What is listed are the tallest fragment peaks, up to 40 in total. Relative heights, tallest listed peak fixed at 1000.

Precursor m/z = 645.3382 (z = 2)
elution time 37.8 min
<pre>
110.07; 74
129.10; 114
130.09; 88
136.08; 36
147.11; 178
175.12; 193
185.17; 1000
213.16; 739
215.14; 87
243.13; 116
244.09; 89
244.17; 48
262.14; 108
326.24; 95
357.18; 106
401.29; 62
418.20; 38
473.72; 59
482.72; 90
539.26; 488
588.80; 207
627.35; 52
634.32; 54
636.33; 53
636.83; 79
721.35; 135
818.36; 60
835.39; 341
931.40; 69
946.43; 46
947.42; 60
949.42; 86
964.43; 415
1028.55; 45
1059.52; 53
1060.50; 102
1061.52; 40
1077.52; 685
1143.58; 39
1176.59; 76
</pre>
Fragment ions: y1-H2O at 129.10 | y1-NH3 at 130.09 | y1 at 147.11 | a2 at 185.17 | b2 at 213.16 | internal LE-CO at 215.14 | internal LE at 243.13 | internal EN at 244.09 | y2 at 262.14 | b3 at 326.24 | internal LEN at 357.18 | y7^2 at 418.20 | y8-H2O^2 at 473.72 | y8^2 at 482.72 | y9^2 at 539.26 | y10^2 at 588.80 | y5 at 634.32 | precursor-NH3^2 at 636.83 | y6 at 721.35 | y7-NH3 at 818.36 | y7 at 835.39 | y8 at 964.43 | b9 at 1028.55 | y9-H2O at 1059.52 | y9-NH3 at 1060.50 | y9 at 1077.52 | b10 at 1143.58 | y10 at 1176.59
Best hit: IVLENSSREDK
Conf.: 0.99
Modified residues: none
Theoretical neutral mass: 1288.6623 Da
Precursor mass error: -0.3 ppm
Share of listed intensity explained: 87%
Bonds covered: 8 of 10
Order taken from the database: S7-E9

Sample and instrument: Material from Homo sapiens was analysed. Recorded for this sample: material: cells; extract: HLA class I bound peptides (immunoprecipitation); fraction: SCX fraction 2. Frag. method: HCD.